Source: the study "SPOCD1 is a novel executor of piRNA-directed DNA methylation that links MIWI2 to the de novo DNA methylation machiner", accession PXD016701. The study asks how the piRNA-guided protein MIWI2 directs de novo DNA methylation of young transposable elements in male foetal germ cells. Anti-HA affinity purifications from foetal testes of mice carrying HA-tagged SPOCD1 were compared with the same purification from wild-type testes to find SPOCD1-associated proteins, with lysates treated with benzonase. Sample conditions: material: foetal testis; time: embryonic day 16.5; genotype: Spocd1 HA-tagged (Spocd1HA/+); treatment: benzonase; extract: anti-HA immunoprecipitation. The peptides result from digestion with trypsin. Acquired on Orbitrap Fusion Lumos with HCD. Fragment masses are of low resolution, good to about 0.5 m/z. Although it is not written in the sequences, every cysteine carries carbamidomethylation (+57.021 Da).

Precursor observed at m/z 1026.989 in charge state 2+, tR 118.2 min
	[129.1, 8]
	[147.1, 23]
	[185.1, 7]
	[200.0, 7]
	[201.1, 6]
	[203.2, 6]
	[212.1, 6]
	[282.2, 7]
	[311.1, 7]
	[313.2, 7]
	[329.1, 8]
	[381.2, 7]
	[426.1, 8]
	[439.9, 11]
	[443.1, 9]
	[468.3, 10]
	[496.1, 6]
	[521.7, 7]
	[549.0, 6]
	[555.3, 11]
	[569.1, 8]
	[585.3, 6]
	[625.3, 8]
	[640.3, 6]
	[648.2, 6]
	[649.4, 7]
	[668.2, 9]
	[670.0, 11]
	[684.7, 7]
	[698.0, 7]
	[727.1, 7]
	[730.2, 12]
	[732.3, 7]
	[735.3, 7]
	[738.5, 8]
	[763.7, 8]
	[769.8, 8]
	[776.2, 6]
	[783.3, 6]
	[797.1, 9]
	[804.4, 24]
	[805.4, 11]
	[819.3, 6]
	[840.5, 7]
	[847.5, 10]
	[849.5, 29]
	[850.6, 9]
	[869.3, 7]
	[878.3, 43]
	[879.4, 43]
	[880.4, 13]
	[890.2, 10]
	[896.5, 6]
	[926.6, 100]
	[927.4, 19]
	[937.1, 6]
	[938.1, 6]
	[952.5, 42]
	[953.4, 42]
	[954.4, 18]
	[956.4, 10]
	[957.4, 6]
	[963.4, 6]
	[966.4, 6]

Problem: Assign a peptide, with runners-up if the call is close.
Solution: SNPGPMGETLLCQLSSYAK [99%]

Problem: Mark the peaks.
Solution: 129.1: y1-H2O+; 147.1: y1+; 185.1: b2-NH3+; 200.0: y2-H2O+; 282.2: b3-NH3+; 381.2: y3+; 468.3: y4+; 555.3: y5+; 668.2: y6+; 735.3: y13++; 849.5: y15++; 878.3: y16++; 926.6: y17++; 956.4: y8+; 957.4: y8+ isotope; 966.4: b10-H2O+